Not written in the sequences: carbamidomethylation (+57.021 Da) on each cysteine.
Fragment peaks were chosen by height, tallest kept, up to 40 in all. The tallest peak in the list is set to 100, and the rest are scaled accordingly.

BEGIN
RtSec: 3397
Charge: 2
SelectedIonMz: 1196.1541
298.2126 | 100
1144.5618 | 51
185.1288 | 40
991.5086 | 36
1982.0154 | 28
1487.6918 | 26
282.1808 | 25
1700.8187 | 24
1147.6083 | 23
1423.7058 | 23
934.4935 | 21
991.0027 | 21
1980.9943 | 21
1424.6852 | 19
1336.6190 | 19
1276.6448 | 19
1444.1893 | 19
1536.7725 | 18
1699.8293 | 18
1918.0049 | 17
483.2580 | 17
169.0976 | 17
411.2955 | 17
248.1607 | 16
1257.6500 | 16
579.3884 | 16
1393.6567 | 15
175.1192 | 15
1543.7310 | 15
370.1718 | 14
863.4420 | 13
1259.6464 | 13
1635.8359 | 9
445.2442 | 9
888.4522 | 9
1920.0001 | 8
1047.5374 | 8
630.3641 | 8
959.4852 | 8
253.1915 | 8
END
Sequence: LALLPAIYLM[+15.9949]ENVAMEELITK [99%]
PTMs: oxidation on M10
Calculated monoisotopic mass: 2390.2841 Da
Precursor error: +4.0 ppm
Organism: Homo sapiens
Measured neutral mass: 2390.294 Da
Stretches of unproven order: L1-A2, P5-A6, N12-V13, M15-E17, T20-K21
Peak annotations: 248.1607: y2, 863.4420: y7, 934.4935: y8, 1147.6083: y10, 1276.6448: y11, 1423.7058: y12, 1536.7725: y13, 1699.8293: y14, 1980.9943: y17, 991.0027: y17++, 1047.5374: y18++, 185.1288: b2, 298.2126: b3, 411.2955: b4, 579.3884: b6, 1918.0049: b17, 1635.8359: y14-CH4SO, 169.0976: PA internal, 282.1808: LPA internal, 445.2442: PAIY internal, 991.5086: y17++ isotope, 1700.8187: y14 isotope

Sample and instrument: Organism of origin: Homo sapiens. enzyme=trypsin. Fragmented by HCD.